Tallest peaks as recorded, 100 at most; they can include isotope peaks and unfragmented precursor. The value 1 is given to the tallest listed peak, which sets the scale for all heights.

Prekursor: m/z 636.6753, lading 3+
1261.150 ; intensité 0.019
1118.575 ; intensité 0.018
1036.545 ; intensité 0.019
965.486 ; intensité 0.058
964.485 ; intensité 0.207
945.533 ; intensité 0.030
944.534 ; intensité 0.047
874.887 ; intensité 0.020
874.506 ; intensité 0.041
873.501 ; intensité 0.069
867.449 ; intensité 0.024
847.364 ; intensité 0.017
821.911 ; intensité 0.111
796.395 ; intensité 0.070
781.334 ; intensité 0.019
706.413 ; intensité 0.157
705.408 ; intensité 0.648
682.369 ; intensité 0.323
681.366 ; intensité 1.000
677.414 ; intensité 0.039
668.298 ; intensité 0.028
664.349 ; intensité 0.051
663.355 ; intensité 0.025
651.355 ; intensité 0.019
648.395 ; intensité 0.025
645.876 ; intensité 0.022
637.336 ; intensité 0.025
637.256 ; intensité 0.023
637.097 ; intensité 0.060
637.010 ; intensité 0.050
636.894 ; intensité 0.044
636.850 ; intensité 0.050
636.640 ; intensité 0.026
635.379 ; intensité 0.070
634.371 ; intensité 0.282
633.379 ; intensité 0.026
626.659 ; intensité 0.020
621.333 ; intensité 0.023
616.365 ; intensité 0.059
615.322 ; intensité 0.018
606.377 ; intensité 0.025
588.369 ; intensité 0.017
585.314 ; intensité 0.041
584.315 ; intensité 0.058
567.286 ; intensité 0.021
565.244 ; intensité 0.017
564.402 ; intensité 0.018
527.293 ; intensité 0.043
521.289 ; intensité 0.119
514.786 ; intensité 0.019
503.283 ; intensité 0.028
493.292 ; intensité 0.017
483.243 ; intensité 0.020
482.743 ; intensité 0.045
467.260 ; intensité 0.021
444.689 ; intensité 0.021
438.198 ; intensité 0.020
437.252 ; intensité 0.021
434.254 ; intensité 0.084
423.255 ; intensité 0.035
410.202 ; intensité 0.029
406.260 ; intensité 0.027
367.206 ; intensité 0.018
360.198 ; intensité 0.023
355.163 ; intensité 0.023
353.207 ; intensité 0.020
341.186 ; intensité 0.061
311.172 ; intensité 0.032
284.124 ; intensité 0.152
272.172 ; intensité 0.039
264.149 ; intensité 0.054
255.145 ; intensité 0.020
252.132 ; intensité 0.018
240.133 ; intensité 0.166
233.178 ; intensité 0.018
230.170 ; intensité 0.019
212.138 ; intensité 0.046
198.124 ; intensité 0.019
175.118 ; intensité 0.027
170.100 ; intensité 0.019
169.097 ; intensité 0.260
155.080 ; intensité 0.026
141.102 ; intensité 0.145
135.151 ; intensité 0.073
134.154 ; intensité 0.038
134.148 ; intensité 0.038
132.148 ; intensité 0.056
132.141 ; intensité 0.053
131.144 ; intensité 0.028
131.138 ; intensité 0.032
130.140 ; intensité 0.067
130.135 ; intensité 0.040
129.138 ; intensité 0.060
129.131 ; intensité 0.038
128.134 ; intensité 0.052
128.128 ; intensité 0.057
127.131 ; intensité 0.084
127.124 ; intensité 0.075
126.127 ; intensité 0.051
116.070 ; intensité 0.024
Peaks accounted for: y1+ at 175.118 | y2+ at 272.172 | y5+ at 527.293 | y5++ at 264.149 | y6+ at 584.315 | y7+ at 681.366 | y7++ at 341.186 | y8+ at 796.395 | y10+ at 964.485 | y10++ at 482.743 | b1+ at 434.254 | b2+ at 521.289 | b3+ at 634.371 | b4+ at 705.408 | b6+ at 873.501 | b7+ at 944.534 | y2-NH3+ at 255.145 | y6-NH3+ at 567.286 | y7-H2O+ at 663.355 | y7-NH3+ at 664.349 | b2-H2O+ at 503.283 | b3-H2O+ at 616.365 | a1+ at 406.260 | a2+ at 493.292 | a3+ at 606.377 | a4+ at 677.414 | internal AP-CO at 141.102 | internal PG at 155.080 | internal AP at 169.097 | internal APA at 240.133 | internal PGP at 252.132 | internal PAD at 284.124 | internal APAA at 311.172 | internal APAD at 355.163 | internal PGPAS at 410.202 | internal PADPG at 438.198 | reporter at 126.127 | reporter at 127.124 | reporter at 127.131 | reporter at 128.128 | reporter at 128.134 | reporter at 129.131 | reporter at 129.138 | reporter at 130.135 | reporter at 130.140 | reporter at 131.138 | reporter at 131.144 | reporter at 132.141 | reporter at 132.148 | reporter at 134.148 | reporter at 134.154 | reporter at 135.151 | internal AP isotope at 170.100 | y10++ isotope at 483.243 | y6+ isotope at 585.314 | b3+ isotope at 635.379 | y7+ isotope at 682.369 | b4+ isotope at 706.413 | b6+ isotope at 874.506 | b7+ isotope at 945.533 | y10+ isotope at 965.486
Top hit: (tmtpro)-ESLAPAAPADPGPASPR
Match confidence: firm, 99%
Lower-ranked matches: -
Mods: a TMTpro tag on the N-terminus | Chemical formula: C77[13C]7H135N21[15N]2O27 | Theoretical neutral mass: 1907.0073 Da | Precursor error: -1.7 ppm | Backbone bonds with an ion: 12 of 16 | Species: Homo sapiens | Neutral mass: 1907.004 Da

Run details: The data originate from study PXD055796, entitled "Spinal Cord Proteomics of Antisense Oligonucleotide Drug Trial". The sample is from Homo sapiens. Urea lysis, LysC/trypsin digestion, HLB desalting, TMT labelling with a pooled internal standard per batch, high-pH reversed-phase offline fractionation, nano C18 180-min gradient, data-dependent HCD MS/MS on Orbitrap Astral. Recorded for this sample: run type: fraction series; material: spinal cord tissue; extract: high-pH reversed-phase peptide fraction; fraction: 54. Proteolysis was carried out with trypsin. The instrument was Orbitrap Astral, and the fragmentation method was HCD.